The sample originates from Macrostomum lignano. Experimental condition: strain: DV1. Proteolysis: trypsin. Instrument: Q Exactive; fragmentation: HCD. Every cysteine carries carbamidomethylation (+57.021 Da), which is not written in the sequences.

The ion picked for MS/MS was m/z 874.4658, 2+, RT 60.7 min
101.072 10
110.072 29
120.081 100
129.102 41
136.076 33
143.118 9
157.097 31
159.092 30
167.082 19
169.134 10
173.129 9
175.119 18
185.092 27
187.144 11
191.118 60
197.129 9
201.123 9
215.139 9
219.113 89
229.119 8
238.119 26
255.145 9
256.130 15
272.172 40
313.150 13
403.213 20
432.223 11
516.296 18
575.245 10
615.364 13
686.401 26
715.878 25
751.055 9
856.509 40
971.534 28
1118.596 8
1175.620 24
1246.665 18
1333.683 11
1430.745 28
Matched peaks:
y(1)	175.119
y(2)	272.172
y(3)	403.213
y(4)	516.296
y(5)	615.364
y(6)	686.401
y(8)	856.509
y(9)	971.534
y(10)	1118.596
y(11)	1175.620
y(12)	1246.665
y(13)	1333.683
y(14)	1430.745
y(14)^2	715.878
b(2)	219.113
y(2)-17	255.145
a(2)	191.118
internal-PS-28	157.097
internal-PS-18	167.082
internal-VP-28	169.134
internal-PS	185.092
internal-VP	197.129
internal-PSA-18	238.119
internal-PSA	256.130
internal-PSAG	313.150
internal-PSAGFD	575.245
imm(F)	120.081
Match: FAVPSAGFDGLAVLMPR
Certainty: 99%
Mods: none; Share of listed intensity explained: 77%; Backbone bonds with an ion: 14 of 16; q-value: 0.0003; Measured neutral mass: 1746.917 Da; Residues whose order the peaks leave open: F1-A2, G10-L11